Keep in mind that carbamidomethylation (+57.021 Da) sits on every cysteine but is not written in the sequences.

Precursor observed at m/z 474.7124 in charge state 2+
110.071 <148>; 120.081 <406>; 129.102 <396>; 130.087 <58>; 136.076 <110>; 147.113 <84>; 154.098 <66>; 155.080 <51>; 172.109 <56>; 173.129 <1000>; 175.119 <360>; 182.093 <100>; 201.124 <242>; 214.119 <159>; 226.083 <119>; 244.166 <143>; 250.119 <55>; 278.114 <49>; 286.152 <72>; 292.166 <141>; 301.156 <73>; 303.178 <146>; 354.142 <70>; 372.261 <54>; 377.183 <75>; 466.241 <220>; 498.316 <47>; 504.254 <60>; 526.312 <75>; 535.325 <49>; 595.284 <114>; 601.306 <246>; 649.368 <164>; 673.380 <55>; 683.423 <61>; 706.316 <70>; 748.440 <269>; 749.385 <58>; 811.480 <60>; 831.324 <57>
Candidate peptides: {"(-17.03)-QNQEYQR": "99%"}
Mods: cyclisation to pyroglutamate on the N-terminus
Molecular formula: C39H57N13O15
Mass error: +0.6 ppm
Matched intensity: 22%
Bonds covered: 5 of 6
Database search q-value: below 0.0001
Species: Homo sapiens
Measured neutral mass: 947.410 Da
Residues whose order the peaks leave open: Q1-N2
Peak labels:
* 175.119 = y1
* 303.178 = y2
* 466.241 = y3
* 595.284 = y4
* 226.083 = b2
* 354.142 = b3
* 286.152 = y2-NH3
* 706.316 = y5-NH3
* 136.076 = immonium Y

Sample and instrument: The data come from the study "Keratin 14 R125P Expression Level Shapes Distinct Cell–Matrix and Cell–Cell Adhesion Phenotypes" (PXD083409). The sample was taken from Homo sapiens. Recorded for this sample: material: integrin adhesion complexes from keratinocytes; time: 72 h culture; extract: DTBP-crosslinked integrin adhesion complex isolation, in-gel trypsin digestion. Proteolytic enzyme: trypsin. Acquired on Q Exactive HF.